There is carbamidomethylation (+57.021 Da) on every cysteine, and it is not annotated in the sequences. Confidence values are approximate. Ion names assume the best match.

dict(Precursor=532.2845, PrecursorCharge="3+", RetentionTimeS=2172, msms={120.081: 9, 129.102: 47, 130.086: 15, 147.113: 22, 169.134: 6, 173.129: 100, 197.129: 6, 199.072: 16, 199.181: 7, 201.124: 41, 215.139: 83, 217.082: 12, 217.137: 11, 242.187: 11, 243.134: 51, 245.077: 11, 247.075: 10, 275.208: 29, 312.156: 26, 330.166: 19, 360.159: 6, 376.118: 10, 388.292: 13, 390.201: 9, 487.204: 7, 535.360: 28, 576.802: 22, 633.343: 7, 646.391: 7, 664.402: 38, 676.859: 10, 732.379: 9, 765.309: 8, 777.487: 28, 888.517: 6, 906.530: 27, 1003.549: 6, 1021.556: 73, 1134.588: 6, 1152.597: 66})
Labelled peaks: [(173.129, "int(SL-CO)"), (215.139, "a2"), (1021.556, "y8"), (1152.597, "y9"), (243.134, "b2"), (129.102, "y1-H2O"), (201.124, "int(SL)"), (664.402, "y5"), (275.208, "y2"), (535.360, "y4"), (777.487, "y6"), (906.530, "y7"), (312.156, "b3-H2O"), (147.113, "y1"), (576.802, "y9(2+)"), (330.166, "b3"), (199.072, "int(ES-H2O)"), (130.086, "y1-NH3"), (388.292, "y3"), (217.082, "int(ES)"), (245.077, "int(DE)"), (242.187, "int(LK)"), (676.859, "y11(2+)"), (247.075, "int(MD)"), (376.118, "int(MDE)"), (120.081, "immonium F"), (390.201, "int(IEF)"), (732.379, "y12-H2O(2+)"), (646.391, "y5-H2O"), (487.204, "int(DEIE)"), (633.343, "y10(2+)"), (888.517, "y7-H2O"), (1003.549, "y8-H2O"), (360.159, "int(LMD)"), (1134.588, "y9-H2O")]
Proposed peptide: IESLMDEIEFLKK
Confidence: very strong, 99%
Formula: C72H119N15O23S | Backbone bonds with an ion: 11 of 12 | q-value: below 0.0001 | From protein: Peripherin (PRPH, P41219) | Protein positions: 218-230 | Organism: Homo sapiens | Observed mass: 1593.832 Da | Stretches of unproven order: I1-E2

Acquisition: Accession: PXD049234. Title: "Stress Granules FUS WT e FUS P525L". Sample: Homo sapiens. Sample details: material: stress granule immunoprecipitate; genotype: FUS P525L; treatment: anti-GFP pull-down (GFP-G3BP1); stress: sodium arsenite 0.5 mM. The proteins had been digested by trypsin. Instrument used: Orbitrap Exploris 480. Fragmentation used: HCD.